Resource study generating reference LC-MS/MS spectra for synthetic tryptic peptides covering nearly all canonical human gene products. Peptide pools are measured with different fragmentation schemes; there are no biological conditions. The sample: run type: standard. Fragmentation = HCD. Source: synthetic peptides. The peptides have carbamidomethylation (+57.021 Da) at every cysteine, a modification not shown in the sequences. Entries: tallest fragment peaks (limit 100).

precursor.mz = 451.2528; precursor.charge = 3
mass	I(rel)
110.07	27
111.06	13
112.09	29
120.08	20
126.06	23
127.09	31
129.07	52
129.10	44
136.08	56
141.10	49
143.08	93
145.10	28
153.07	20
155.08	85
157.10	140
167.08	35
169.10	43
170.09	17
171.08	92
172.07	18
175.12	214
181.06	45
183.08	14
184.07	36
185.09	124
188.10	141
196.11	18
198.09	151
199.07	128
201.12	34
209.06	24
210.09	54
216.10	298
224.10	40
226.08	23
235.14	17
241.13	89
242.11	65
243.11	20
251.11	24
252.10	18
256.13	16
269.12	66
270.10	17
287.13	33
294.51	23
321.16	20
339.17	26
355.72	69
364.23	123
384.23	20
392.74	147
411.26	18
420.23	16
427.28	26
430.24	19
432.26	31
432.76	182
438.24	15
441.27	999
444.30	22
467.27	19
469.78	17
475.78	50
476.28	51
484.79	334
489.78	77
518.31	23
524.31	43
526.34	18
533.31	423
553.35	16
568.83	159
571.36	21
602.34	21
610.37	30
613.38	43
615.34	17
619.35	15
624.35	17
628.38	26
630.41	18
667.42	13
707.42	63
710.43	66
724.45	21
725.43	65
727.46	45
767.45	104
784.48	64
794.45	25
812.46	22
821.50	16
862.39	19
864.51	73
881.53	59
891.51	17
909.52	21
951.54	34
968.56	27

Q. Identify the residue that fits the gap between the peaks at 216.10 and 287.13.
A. Gap of 71.03 observed, consistent with residue mass 71.04 for alanine (A).

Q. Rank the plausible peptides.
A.
* NTAPSPGPSVIRR 0.99

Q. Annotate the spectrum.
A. 112.09 -> immonium R-17 | 127.09 -> int PG-28 | 141.10 -> int AP-28 | 155.08 -> int PG | 157.10 -> int PS-28 | 167.08 -> int PS-18 | 169.10 -> int AP | 175.12 -> y1 | 185.09 -> int PS | 188.10 -> a2 | 198.09 -> b2-18 | 199.07 -> b2-17 | 216.10 -> b2 | 224.10 -> int SPG-18 | 242.11 -> int SPG | 256.13 -> int APS | 269.12 -> b3-18 | 287.13 -> b3 | 339.17 -> int PSPG | 355.72 -> y6-17(2+) | 364.23 -> y6(2+) | 384.23 -> y7-17(2+) | 392.74 -> y7(2+) | 427.28 -> y3-17 | 432.26 -> y8-18(2+) | 432.76 -> y8-17(2+) | 438.24 -> int PGPSV | 441.27 -> y8(2+) | 444.30 -> y3 | 475.78 -> y9-18(2+) | 476.28 -> y9-17(2+) | 484.79 -> y9(2+) | 524.31 -> y10-18(2+) | 526.34 -> y4-17 | 533.31 -> y10(2+) | 553.35 -> int PSVIR | 568.83 -> y11(2+) | 613.38 -> y5-17 | 619.35 -> y12(2+) | 630.41 -> y5 | 710.43 -> y6-17 | 727.46 -> y6 | 767.45 -> y7-17 | 784.48 -> y7 | 864.51 -> y8-17 | 881.53 -> y8 | 951.54 -> y9-17 | 968.56 -> y9